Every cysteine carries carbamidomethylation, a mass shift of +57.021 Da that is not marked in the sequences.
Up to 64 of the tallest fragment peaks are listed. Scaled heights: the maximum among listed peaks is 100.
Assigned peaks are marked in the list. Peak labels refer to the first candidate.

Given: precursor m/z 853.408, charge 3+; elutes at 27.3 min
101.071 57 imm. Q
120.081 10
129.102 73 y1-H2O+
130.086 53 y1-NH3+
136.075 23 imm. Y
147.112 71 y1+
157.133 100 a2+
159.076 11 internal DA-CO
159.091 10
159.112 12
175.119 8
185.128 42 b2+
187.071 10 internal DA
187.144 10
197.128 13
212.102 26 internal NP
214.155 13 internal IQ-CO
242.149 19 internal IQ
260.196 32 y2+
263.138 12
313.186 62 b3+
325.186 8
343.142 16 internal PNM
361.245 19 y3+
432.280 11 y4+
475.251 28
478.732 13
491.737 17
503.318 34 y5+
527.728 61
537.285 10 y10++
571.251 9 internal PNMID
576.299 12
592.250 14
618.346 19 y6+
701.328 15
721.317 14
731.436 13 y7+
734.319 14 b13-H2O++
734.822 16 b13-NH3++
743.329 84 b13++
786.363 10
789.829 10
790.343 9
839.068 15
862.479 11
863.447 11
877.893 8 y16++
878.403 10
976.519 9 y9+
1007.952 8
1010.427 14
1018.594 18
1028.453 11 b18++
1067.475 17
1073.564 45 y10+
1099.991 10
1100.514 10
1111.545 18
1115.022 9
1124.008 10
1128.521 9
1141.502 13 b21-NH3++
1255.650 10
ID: AIQLTYNPDESSKPNMIDAATLK plus a calcium ion in place of two protons (+37.947 Da), site not determined
Estimated probability: 90%
Other possibilities: none in contention
From protein: Fibrinogen gamma chain (FGG, P02679)

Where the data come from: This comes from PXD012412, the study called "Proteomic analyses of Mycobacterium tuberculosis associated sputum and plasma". Species listed for the study: Mycobacterium tuberculosis and Homo sapiens. The digesting enzyme was trypsin. Fragment spectra were generated by HCD and measured on Q Exactive.